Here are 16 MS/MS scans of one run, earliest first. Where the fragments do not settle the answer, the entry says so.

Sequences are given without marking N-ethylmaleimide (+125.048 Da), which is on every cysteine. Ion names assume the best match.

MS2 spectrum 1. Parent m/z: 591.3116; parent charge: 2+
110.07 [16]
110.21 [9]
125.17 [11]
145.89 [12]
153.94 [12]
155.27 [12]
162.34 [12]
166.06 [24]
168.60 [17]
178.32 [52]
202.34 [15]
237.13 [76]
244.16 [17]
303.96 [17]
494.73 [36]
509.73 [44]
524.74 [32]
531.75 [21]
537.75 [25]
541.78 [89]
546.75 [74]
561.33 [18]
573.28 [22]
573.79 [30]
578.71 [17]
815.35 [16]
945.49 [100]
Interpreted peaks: y2 +PK at 244.16, y9 at 945.49, y10 2+ +H at 541.78, b2 +VH at 237.13, immonium H at 110.07
Top candidate: VHGETIETAPK, probability 0.90
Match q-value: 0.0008; Precursor neutral mass: 1180.609 Da

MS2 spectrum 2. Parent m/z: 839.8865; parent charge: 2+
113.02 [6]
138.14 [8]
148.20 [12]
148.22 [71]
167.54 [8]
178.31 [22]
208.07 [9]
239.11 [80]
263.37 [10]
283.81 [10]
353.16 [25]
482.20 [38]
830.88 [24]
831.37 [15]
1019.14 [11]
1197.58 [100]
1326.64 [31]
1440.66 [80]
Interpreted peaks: y11 at 1197.58, y12 +E at 1326.64, y13 +N at 1440.66, b2 +TH at 239.11, b3 +N at 353.16, b4 +E at 482.20, p-H2O 2+ at 830.88, p-NH3 2+ at 831.37
Top candidate: THNEPTATYETASTR, probability 0.60
Precursor neutral mass: 1677.758 Da

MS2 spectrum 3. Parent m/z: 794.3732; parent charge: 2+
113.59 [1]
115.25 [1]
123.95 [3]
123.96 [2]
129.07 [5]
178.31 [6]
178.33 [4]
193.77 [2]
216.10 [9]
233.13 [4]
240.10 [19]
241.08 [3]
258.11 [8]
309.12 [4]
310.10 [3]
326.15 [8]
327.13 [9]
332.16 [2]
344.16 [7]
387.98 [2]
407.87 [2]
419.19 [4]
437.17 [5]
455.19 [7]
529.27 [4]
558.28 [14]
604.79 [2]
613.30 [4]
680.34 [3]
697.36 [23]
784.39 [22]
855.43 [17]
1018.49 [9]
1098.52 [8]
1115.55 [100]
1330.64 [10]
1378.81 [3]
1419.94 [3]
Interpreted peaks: y5 at 529.27, y7 +PA at 697.36, y8 +S at 784.39, y9 +A at 855.43, y10 +Y at 1018.49, y11 +P at 1115.55, y11 2+ at 558.28, y13 +SQ at 1330.64, b2 +EQ at 258.11, y7-NH3 at 680.34, y11-NH3 at 1098.52, y12-H2O 2+ at 613.30, b2-H2O at 240.10, b2-NH3 at 241.08, b3-H2O at 327.13, b4-H2O at 455.19, int. QS at 216.10, int. QSQ-H2O at 326.15, int. PYA at 332.16, int. QSQ at 344.16, int. PYAS at 419.19
Top candidate: EQSQPYASPANNGPK, probability 0.99
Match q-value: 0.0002; Precursor neutral mass: 1586.732 Da

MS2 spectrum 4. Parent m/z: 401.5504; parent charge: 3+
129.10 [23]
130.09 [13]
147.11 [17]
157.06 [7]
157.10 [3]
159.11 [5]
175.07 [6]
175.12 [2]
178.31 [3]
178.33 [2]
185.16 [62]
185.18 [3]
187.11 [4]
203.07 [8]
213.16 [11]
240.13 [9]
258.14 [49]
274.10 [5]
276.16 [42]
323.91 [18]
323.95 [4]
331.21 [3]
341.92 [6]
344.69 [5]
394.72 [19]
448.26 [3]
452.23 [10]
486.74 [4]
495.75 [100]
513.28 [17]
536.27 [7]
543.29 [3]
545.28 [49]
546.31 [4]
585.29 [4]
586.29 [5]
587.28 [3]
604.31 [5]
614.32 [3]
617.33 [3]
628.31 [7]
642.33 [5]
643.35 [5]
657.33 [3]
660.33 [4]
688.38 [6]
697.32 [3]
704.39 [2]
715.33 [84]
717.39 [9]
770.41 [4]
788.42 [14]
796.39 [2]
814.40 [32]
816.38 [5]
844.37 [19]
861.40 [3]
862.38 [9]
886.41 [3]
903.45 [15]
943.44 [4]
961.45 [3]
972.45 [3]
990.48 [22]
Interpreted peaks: y1 +K at 147.11, y2 +E at 276.16, y5 +RGD at 604.31, y6 +L at 717.39, y7 +A at 788.42, y7 2+ at 394.72, y8 +D at 903.45, y8 2+ at 452.23, y9 +S at 990.48, y9 2+ at 495.75, y10 2+ +V at 545.28, b2 +IV at 213.16, y1-H2O at 129.10, y1-NH3 at 130.09, y2-H2O at 258.14, y5-H2O at 586.29, y5-NH3 at 587.28, y7-H2O at 770.41, y9-H2O 2+ at 486.74, y10-H2O 2+ at 536.27, a2 at 185.16, int. VS-CO at 159.11, int. SD-CO at 175.07, int. VS at 187.11, int. SD at 203.07, int. SDA at 274.10
Top candidate: IVSDALRGDEK, probability 0.99
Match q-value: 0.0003; Precursor neutral mass: 1201.629 Da

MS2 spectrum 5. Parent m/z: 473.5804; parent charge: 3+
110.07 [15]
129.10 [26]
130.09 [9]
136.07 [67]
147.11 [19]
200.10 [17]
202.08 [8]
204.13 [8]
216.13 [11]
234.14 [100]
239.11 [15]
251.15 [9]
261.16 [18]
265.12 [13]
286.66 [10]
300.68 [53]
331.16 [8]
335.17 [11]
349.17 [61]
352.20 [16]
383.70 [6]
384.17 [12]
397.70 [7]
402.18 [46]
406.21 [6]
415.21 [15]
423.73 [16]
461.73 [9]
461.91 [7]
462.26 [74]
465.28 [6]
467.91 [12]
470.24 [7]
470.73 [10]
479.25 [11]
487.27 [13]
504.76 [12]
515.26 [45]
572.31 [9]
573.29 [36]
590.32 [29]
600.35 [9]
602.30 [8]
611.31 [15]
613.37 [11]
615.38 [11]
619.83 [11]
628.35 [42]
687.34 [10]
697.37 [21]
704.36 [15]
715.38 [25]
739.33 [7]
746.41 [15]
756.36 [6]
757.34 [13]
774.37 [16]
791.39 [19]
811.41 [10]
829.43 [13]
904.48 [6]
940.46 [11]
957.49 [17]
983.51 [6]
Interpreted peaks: y1 +K at 147.11, y2 +S at 234.14, y3 +D at 349.17, y4 +L at 462.26, y5 +Q at 590.32, y6 +N at 704.36, y7 +S at 791.39, y8 +L at 904.48, b2 +YT at 265.12, b3 +H at 402.18, b4 +L at 515.26, b5 +L at 628.35, b6 +S at 715.38, b7 +N at 829.43, b7 2+ at 415.21, b8 +Q at 957.49, b8 2+ at 479.25, y1-H2O at 129.10, y1-NH3 at 130.09, y2-H2O at 216.13, y3-H2O at 331.16, y5-H2O at 572.31, y5-NH3 at 573.29, y5-H2O 2+ at 286.66, y7-NH3 at 774.37, y11-NH3 2+ at 619.83, b3-H2O at 384.17, b6-H2O at 697.37, b7-H2O at 811.41, b7-H2O 2+ at 406.21, b8-NH3 at 940.46, b8-H2O 2+ at 470.24, b8-NH3 2+ at 470.73, a4 at 487.27, a5 at 600.35, p-NH3 3+ at 467.91, int. SN at 202.08, int. TH at 239.11, int. HL at 251.15, int. THL at 352.20, int. THLL at 465.28, immonium H at 110.07, immonium Y at 136.07
Top candidate: YTHLLSNQLDSK, probability 0.99
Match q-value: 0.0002; Precursor neutral mass: 1417.719 Da

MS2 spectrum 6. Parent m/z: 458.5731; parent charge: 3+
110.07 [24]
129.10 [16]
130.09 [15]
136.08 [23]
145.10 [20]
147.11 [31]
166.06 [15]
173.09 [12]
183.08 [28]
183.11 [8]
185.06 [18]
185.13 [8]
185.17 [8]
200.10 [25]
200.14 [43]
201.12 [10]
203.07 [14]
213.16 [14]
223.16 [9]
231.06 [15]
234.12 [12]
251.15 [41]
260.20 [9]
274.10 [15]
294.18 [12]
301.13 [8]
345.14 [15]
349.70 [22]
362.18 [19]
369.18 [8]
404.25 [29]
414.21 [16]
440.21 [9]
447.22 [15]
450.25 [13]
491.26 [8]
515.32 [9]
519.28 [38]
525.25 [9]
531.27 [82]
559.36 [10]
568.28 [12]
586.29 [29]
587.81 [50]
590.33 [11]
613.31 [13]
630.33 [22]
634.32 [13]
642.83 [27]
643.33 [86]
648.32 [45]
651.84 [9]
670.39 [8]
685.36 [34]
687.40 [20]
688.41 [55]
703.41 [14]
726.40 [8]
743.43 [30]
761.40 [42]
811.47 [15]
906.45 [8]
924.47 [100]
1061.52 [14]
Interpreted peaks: y1 +K at 147.11, y2 +I at 260.20, y4 +GS at 404.25, y5 +D at 519.28, y6 +E at 648.32, y7 +L at 761.40, y8 +Y at 924.47, y9 +H at 1061.52, y9 2+ at 531.27, y10 2+ +I at 587.81, y11 2+ +Q at 651.84, b2 +AQ at 200.10, b4 +IH at 450.25, b5 +Y at 613.31, b6 +L at 726.40, y1-H2O at 129.10, y1-NH3 at 130.09, y8-H2O at 906.45, y11-H2O 2+ at 642.83, y11-NH3 2+ at 643.33, b2-NH3 at 183.08, int. SI-H2O at 183.11, int. SI at 201.12, int. IH-CO at 223.16, int. IH at 251.15, int. HY at 301.13, int. IHY at 414.21, immonium H at 110.07, immonium Y at 136.08
Top candidate: AQIHYLEDGSIK, probability 0.99
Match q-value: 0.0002; Precursor neutral mass: 1372.697 Da

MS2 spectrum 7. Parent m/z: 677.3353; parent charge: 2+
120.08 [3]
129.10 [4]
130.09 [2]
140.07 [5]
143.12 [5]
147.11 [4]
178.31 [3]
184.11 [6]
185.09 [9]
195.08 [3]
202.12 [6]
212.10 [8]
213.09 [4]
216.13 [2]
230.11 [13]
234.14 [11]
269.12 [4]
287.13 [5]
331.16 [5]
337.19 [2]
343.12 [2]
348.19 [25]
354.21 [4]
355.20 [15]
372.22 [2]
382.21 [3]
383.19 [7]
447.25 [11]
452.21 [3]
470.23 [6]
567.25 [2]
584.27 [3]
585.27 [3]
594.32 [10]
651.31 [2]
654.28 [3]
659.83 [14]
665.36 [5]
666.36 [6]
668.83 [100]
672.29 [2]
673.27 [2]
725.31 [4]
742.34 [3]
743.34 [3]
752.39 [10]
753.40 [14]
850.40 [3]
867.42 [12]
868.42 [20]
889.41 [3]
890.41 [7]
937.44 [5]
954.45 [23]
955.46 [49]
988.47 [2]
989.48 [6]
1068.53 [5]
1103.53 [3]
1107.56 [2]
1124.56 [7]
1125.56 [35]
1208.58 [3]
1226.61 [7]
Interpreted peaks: y1 +K at 147.11, y2 +S at 234.14, y3 +N at 348.19, y4 +V at 447.25, y5 +F at 594.32, y6 +A at 665.36, y7 +S at 752.39, y8 +D at 867.42, y9 +S at 954.45, y11 +GL at 1124.56, b2 +QT at 230.11, b3 +G at 287.13, y1-H2O at 129.10, y1-NH3 at 130.09, y2-H2O at 216.13, y3-NH3 at 331.16, y8-NH3 at 850.40, y12-NH3 at 1208.58, b2-H2O at 212.10, b2-NH3 at 213.09, b3-H2O at 269.12, b4-H2O at 382.21, b4-NH3 at 383.19, b5-NH3 at 470.23, b6-H2O at 584.27, b7-NH3 at 672.29, b8-H2O at 742.34, b9-H2O at 889.41, b10-H2O at 988.47, a2 at 202.12, immonium F at 120.08
Top candidate: QTGLSDSAFVNSK, probability 0.99
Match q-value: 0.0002; Precursor neutral mass: 1352.656 Da

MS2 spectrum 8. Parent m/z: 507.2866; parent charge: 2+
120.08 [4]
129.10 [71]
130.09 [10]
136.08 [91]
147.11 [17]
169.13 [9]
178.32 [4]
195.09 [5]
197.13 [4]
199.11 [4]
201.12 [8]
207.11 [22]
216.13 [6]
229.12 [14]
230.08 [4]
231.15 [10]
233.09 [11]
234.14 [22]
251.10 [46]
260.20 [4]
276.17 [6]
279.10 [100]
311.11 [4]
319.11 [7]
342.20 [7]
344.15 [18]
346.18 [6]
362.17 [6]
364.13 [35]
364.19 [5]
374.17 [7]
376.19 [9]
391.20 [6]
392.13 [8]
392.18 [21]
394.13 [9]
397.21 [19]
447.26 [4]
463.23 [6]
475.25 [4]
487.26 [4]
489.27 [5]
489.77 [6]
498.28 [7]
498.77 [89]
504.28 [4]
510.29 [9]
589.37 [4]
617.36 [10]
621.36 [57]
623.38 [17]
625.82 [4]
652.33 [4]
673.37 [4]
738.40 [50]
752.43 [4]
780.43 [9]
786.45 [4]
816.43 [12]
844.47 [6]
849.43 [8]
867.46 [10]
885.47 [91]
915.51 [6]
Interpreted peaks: y1 +K at 147.11, y2 +S at 234.14, y3 +Y at 397.21, y4 +L at 510.29, y5 +L at 623.38, y6 +D at 738.40, y7 +F at 885.47, b2 +KF at 276.17, b3 +D at 391.20, b4 +L at 504.28, b5 +L at 617.36, b6 +Y at 780.43, b7 +S at 867.46, y1-H2O at 129.10, y1-NH3 at 130.09, y2-H2O at 216.13, b3-NH3 at 374.17, b4-NH3 at 487.26, a5 at 589.37, a6 at 752.43, p-H2O 2+ at 498.28, p-NH3 2+ at 498.77, int. DL-CO at 201.12, int. DL at 229.12, int. YS-H2O at 233.09, int. YS at 251.10, int. DLL at 342.20, int. LYS-H2O at 346.18, int. LYS at 364.19, int. FDL at 376.19, int. FDLL at 489.27, immonium F at 120.08, immonium Y at 136.08
Top candidate: KFDLLYSK, probability 0.99
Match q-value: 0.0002; Precursor neutral mass: 1012.559 Da

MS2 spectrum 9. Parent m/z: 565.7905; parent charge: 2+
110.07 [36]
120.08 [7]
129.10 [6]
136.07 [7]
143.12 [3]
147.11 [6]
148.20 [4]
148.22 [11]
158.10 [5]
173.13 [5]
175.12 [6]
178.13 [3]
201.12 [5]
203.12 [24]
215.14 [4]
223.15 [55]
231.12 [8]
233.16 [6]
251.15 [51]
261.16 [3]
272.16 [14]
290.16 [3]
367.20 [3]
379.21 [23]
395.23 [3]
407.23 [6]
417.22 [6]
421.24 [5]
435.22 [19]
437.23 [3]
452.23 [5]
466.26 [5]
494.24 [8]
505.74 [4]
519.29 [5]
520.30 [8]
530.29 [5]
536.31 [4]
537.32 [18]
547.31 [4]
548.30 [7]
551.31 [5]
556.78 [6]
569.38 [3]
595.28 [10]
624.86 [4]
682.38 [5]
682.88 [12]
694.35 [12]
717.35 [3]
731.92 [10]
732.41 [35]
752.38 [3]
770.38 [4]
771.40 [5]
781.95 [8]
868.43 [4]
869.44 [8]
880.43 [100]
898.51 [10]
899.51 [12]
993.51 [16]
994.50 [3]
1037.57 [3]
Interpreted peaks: y1 +R at 175.12, y3 +GF at 379.21, y4 +D at 494.24, y5 +T at 595.28, y6 +V at 694.35, y7 +W at 880.43, y8 +I at 993.51, b2 +HI at 251.15, b3 +W at 437.23, b6 +VTD at 752.38, a2 at 223.15, p-H2O 2+ at 556.78, int. VT-CO at 173.13, int. VT at 201.12, immonium H at 110.07, immonium F at 120.08
Top candidate: HIWVTDGFR, probability 0.99
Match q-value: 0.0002; Precursor neutral mass: 1129.566 Da

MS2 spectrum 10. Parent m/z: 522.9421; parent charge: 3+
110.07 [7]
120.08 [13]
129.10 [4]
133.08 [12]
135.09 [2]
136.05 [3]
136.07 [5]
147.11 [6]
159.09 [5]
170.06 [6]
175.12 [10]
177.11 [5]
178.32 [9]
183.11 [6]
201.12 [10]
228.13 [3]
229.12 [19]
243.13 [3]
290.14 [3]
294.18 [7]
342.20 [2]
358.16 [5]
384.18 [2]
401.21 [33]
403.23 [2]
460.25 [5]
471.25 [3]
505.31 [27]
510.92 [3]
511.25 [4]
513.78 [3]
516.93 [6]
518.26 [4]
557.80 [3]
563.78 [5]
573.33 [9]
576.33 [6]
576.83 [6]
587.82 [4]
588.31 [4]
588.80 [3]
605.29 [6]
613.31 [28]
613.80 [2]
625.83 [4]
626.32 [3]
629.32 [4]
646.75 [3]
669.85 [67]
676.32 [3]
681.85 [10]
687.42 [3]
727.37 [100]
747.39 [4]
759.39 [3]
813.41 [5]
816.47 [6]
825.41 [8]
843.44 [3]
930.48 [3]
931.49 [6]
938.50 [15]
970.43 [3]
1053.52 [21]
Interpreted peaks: y1 +R at 175.12, y3 +PE at 401.21, y5 +LD at 629.32, y8 +PED at 970.43, y9 2+ +R at 563.78, y10 2+ +V at 613.31, y11 2+ +I at 669.85, y12 2+ +D at 727.37, b2 +ID at 229.12, b3 +I at 342.20, b8 at 938.50, y3-NH3 at 384.18, b7-H2O 2+ at 403.23, a2 at 201.12, int. EDL at 358.16
Top candidate: IDIVRPEDLDPER, probability 0.99
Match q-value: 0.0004; Precursor neutral mass: 1565.804 Da

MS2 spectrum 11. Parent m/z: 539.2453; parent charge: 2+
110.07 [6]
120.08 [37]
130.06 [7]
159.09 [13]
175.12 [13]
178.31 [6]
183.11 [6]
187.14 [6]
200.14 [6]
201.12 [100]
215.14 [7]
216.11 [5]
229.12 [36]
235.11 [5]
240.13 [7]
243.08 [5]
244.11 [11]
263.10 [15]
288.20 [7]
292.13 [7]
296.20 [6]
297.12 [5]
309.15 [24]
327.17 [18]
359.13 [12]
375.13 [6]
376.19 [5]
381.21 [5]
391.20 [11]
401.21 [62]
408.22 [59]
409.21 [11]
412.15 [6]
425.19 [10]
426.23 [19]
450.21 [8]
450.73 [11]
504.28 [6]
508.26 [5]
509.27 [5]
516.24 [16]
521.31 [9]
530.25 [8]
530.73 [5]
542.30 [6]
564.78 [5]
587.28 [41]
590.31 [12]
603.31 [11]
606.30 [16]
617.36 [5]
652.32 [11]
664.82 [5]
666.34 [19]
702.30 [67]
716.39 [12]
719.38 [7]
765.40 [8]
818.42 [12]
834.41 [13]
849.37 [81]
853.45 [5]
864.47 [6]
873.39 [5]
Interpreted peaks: y1 +R at 175.12, y3 +PE at 401.21, y4 +D at 516.24, y5 +A at 587.28, y6 +D at 702.30, y7 +F at 849.37, y7 2+ at 425.19, b2 +DL at 229.12, b3 +F at 376.19, a2 at 201.12, p-NH3 2+ at 530.73, int. FD-CO at 235.11, int. FD at 263.10, immonium F at 120.08
Top candidate: DLFDADPER, probability 0.99
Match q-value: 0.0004; Precursor neutral mass: 1076.476 Da
Looks chimeric with: RQFSFPHLDAEIR/3 at m/z 539.28, with y2 at 288.20, y5 at 603.31, b5 at 666.34, y6 at 716.39, y7 at 853.45

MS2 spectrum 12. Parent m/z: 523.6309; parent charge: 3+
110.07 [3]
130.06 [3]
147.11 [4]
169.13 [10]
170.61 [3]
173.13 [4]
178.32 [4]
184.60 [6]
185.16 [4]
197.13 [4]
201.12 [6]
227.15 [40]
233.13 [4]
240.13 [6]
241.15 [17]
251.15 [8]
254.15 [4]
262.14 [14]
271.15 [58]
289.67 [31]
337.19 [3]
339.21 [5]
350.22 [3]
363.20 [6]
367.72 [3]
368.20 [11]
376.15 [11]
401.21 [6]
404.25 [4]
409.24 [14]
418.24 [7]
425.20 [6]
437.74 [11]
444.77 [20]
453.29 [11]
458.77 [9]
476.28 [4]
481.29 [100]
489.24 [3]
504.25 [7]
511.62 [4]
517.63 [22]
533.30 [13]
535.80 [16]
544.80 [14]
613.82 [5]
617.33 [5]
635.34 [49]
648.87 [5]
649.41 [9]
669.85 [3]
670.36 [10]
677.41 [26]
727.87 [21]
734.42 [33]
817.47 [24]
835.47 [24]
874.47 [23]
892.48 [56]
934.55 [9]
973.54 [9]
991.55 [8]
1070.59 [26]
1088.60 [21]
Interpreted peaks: y1 +K at 147.11, y2 +D at 262.14, y3 +Y at 425.20, y5 +LP at 635.34, y8 +GTV at 892.48, y9 +V at 991.55, y10 +P at 1088.60, y10 2+ at 544.80, b2 +RN at 271.15, b3 +P at 368.20, b3 2+ at 184.60, b4 +L at 481.29, b4 2+ at 241.15, b5 2+ +P at 289.67, b6 +V at 677.41, b6 2+ at 339.21, b7 2+ +G at 367.72, b8 +T at 835.47, b8 2+ at 418.24, b9 +V at 934.55, y4-H2O at 504.25, y5-H2O at 617.33, y8-H2O at 874.47, y8-H2O 2+ at 437.74, y9-H2O at 973.54, y10-H2O at 1070.59, y10-H2O 2+ at 535.80, b8-H2O at 817.47, b8-H2O 2+ at 409.24, b9-H2O 2+ at 458.77, a4 at 453.29, a6 at 649.41, p-H2O 3+ at 517.63, int. PV-CO at 169.13, int. TV-CO at 173.13, int. PV at 197.13, int. TV at 201.12, int. PVG at 254.15, int. PYD at 376.15, int. LPYD at 489.24
Top candidate: RNPLPVGTVLPYDK, probability 0.99
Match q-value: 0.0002; Precursor neutral mass: 1567.871 Da

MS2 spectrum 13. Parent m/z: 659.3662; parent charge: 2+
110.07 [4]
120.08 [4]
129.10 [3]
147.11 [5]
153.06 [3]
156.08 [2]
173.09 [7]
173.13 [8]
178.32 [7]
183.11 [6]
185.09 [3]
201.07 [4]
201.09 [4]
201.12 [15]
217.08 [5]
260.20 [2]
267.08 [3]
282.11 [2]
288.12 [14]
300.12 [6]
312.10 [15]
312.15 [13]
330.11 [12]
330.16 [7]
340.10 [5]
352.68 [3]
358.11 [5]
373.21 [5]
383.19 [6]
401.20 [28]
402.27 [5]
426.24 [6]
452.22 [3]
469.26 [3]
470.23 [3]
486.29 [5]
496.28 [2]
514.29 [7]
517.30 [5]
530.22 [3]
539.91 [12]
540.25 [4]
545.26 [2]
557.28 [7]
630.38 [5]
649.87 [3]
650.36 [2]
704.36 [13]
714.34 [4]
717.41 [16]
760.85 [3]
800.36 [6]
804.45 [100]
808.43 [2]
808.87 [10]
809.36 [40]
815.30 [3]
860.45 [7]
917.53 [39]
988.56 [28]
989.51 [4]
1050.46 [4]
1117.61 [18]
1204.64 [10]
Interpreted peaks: y1 +K at 147.11, y2 +L at 260.20, y4 +AA at 402.27, y5 +D at 517.30, y6 +L at 630.38, y7 +S at 717.41, y8 +S at 804.45, y9 +I at 917.53, y10 +A at 988.56, y11 +E at 1117.61, y12 +S at 1204.64, b2 +LS at 201.12, b3 +E at 330.16, b4 +A at 401.20, b5 +I at 514.29, y1-H2O at 129.10, b2-H2O at 183.11, b3-H2O at 312.15, b4-H2O at 383.19, b5-H2O at 496.28, a2 at 173.13, a4 at 373.21, a5 at 486.29, p-H2O 2+ at 650.36, int. EA-CO at 173.09, int. EA at 201.09, int. SE at 217.08, int. SEA at 288.12
Top candidate: LSEAISSLDAALK, probability 0.99
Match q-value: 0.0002; Precursor neutral mass: 1316.718 Da
Looks chimeric with: ECPSDTCGAGVFMAAHK/3 at m/z 658.61, with b2 at 358.11, y4 at 426.24, y5 at 557.28, y6 at 704.36, y8 at 860.45

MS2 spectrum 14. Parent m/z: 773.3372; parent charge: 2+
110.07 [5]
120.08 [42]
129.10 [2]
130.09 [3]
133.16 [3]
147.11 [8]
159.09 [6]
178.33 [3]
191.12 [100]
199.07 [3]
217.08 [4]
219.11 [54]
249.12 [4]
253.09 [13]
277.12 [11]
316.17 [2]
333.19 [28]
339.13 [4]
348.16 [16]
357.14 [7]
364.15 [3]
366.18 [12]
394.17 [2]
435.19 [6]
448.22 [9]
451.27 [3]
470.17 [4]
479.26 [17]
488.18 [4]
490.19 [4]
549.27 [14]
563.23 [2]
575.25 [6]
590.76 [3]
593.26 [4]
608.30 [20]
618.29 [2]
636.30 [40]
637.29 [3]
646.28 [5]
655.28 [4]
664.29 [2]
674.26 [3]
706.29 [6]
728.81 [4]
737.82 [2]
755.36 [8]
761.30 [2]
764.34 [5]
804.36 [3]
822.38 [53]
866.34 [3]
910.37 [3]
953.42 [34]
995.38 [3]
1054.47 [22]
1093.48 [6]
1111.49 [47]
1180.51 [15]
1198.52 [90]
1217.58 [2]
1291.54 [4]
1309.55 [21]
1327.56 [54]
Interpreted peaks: y1 +K at 147.11, y2 +W at 333.19, y3 +D at 448.22, y4 +T at 549.27, y5 +S at 636.30, y6 +W at 822.38, y7 +M at 953.42, y8 +T at 1054.47, y9 +G at 1111.49, y10 +S at 1198.52, y11 +E at 1327.56, y11 2+ at 664.29, y12 2+ +F at 737.82, b2 +AF at 219.11, b3 +E at 348.16, b4 +S at 435.19, b6 +GT at 593.26, b8 +MW at 910.37, y1-H2O at 129.10, y1-NH3 at 130.09, y2-NH3 at 316.17, y5-H2O at 618.29, y6-H2O at 804.36, y9-H2O at 1093.48, y10-H2O at 1180.51, y10-H2O 2+ at 590.76, y11-H2O at 1309.55, y11-H2O 2+ at 655.28, y12-H2O 2+ at 728.81, b6-H2O at 575.25, b7-H2O at 706.29, a2 at 191.12, p-H2O 2+ at 764.34, int. ES-H2O at 199.07, int. ES at 217.08, int. FE-CO at 249.12, int. FE at 277.12, int. FES at 364.15, int. WSTD at 490.19, immonium F at 120.08, immonium W at 159.09
Top candidate: AFESGTMWSTDWK, probability 0.99
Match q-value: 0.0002; Precursor neutral mass: 1544.660 Da

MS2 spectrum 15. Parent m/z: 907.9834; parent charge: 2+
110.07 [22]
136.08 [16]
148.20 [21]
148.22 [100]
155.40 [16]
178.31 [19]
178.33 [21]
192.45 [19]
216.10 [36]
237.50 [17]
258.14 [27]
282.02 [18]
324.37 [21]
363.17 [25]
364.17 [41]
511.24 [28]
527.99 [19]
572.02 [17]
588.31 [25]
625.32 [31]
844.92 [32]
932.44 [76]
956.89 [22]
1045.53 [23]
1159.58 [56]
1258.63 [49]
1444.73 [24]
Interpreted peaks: y5 at 588.31, y9 at 932.44, y10 +I at 1045.53, y11 +N at 1159.58, y12 +V at 1258.63, y14 +SV at 1444.73, b3 +SLG at 258.14
Top candidate: SLGLSVVNIGATDLNEGR, probability 0.90
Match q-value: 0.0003; Precursor neutral mass: 1813.952 Da

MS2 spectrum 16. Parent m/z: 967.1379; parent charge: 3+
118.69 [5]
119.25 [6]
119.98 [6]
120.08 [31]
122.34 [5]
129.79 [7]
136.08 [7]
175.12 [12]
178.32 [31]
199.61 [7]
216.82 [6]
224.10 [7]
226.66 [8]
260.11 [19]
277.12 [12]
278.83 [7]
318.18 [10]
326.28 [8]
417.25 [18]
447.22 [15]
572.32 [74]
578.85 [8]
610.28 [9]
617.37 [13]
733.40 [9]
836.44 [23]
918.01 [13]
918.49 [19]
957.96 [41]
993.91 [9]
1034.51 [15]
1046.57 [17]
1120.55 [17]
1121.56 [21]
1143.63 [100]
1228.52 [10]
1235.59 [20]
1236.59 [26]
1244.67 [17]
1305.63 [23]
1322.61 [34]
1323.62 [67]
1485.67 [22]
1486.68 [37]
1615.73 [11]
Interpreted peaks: y8 at 836.44, y10 +PI at 1046.57, y11 +P at 1143.63, y11 2+ at 572.32, y12 +T at 1244.67, b2 +MQ at 260.11, b11 at 1228.52, b12-H2O at 1323.62, immonium F at 120.08, immonium Y at 136.08
Top candidate: MQLSATDYGNFLANETPPISTSTIAEK, probability 0.60
Precursor neutral mass: 2898.392 Da
Looks chimeric with: LGFEYSDSDSVDTVELR/2 at m/z 966.45, with y1 at 175.12, b3 at 318.18, y3 at 417.25, b4 at 447.22, b5 at 610.28, y8 at 918.49, y10 at 1120.55, y11 at 1235.59, y12 at 1322.61, y13 at 1485.67

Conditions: The study's record names Yarrowia lipolytica and Rhodotorula toruloides. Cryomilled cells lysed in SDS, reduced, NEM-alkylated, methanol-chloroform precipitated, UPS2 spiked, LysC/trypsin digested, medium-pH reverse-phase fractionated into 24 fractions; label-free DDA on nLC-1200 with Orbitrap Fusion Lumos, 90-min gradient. The proteins were cleaved with trypsin. Tandem mass spectra were obtained by HCD.